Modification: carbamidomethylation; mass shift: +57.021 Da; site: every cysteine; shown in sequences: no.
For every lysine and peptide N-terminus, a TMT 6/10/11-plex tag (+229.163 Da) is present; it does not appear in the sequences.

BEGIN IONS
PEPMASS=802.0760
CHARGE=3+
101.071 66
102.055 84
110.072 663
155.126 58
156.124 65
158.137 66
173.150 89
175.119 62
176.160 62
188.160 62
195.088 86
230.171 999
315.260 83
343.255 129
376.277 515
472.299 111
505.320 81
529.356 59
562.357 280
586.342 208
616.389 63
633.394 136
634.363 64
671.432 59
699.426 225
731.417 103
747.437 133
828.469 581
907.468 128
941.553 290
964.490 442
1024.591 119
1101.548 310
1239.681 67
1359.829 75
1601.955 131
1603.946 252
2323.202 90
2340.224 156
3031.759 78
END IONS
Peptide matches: {"IENLELM(ox)SQHGCNAWK": "99%"}
Mods: oxidation on M7
Monoisotopic mass: 2403.2081 Da
Mass error: -0.8 ppm
Intensity explained: 78%
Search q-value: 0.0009
Source protein: Pre-mRNA-splicing factor SPF27 (BCAS2, O75934)
Neutral mass: 2403.206 Da
Marked peaks:
101.071: imm Q
102.055: imm E
110.072: imm H
195.088: internal HG
230.171: cleaved tag
315.260: a1
343.255: b1
376.277: y1
472.299: b2
562.357: y2
586.342: b3
633.394: y3
671.432: a4
699.426: b4
747.437: y4
828.469: b5
907.468: y5
941.553: b6
964.490: y6
1024.591: b7-CH4SO
1101.548: y7
1239.681: b9-CH4SO

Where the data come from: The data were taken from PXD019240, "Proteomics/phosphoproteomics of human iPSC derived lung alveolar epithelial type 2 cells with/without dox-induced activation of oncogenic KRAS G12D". Sampled organism(s): Homo sapiens. Experimental condition: strain: iPSC line with NKX2-1 GFP and SFTPC tdTomato reporters; material: iPSC-derived alveolar epithelial type 2 cells; genotype: doxycycline-inducible KRAS G12D in AAVS1; extract: whole proteome; tmt mix: doxycycline vs vehicle. Proteins were proteolysed with trypsin. Instrument used: Q Exactive HF-X. Peaks come from MaxQuant's processed lists, in which most multiply charged fragments are given as 1+.